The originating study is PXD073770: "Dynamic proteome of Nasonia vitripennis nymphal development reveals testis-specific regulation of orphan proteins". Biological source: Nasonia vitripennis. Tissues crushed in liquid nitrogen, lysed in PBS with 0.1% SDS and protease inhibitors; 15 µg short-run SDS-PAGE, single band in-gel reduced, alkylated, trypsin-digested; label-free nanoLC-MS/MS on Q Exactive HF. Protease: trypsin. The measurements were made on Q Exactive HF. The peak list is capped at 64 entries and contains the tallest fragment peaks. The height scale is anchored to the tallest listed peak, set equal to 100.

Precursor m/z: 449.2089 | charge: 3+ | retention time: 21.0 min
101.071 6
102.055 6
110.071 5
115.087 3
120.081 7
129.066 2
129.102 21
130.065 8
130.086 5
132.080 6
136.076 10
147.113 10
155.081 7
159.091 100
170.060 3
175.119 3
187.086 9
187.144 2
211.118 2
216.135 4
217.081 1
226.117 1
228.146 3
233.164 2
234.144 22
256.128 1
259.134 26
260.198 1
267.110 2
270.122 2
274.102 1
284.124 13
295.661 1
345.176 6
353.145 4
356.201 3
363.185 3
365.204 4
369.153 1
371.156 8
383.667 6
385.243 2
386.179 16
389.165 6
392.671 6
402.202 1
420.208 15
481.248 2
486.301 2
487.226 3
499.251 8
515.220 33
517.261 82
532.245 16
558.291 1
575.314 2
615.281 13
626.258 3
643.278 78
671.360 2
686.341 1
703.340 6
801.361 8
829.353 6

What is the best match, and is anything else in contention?
RNDEQWPGESK
Confidence: 0.99

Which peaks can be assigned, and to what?
159.091: immonium W, 517.261: y5, 643.278: b5, 515.220: b4, 259.134: y5²⁺, 234.144: y2, 129.102: y1-H2O, 386.179: b3, 420.208: y4, 284.124: int(PGE), 615.281: a5, 147.113: y1, 371.156: int(PGES), 801.361: a6, 499.251: y5-H2O, 155.081: int(PG), 703.340: y6, 345.176: y3-H2O, 101.071: immonium Q, 829.353: b6, 102.055: immonium E, 130.086: y1-NH3, 216.135: y2-H2O, 487.226: a4, 626.258: b5-NH3, 363.185: y3, 217.081: int(ES), 402.202: y4-H2O, 369.153: b3-NH3, 274.102: int(GES)

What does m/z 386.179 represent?
m/z 386.179 = b3; the first 3 residues (RND), charge 1+.

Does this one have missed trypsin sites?
Count: 1. Location: after R1.

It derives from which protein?
Eukaryotic initiation factor 4A (A0A7M7TC19), residues 7 to 17.